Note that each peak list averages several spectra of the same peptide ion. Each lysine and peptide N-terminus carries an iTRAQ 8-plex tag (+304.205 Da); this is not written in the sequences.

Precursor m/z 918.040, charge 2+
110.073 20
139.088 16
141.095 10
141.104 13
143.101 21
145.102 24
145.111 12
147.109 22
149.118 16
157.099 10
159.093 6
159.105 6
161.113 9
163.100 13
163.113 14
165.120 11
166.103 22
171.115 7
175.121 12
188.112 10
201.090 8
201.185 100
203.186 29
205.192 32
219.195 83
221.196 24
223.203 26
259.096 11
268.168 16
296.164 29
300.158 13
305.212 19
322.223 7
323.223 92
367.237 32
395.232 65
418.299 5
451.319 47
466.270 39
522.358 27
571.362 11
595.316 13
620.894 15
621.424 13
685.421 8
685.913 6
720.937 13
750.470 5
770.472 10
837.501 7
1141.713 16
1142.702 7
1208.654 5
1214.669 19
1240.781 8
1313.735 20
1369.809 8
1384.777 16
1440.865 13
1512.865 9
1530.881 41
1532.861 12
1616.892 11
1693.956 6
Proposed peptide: Q[Gln->pyro-Glu]AIVAEVSEVAK
Certainty: 90%
Mods: cyclisation to pyroglutamate on Q1; Calculated monoisotopic mass: 1834.0661 Da; Bonds covered: 6 of 11; Protein: Large ribosomal subunit protein uL10 (rplJ, P0A7J3); Residues: 9-20; Taxon: Escherichia coli
Labelled peaks: 305.212 -> intact tag; 451.319 -> y1; 522.358 -> y2; 621.424 -> y3; 750.470 -> y4; 770.472 -> b5; 837.501 -> y5; 1214.669 -> b9; 1313.735 -> b10; 1384.777 -> b11

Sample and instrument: Source organism: Escherichia coli. Fragmentation | HCD.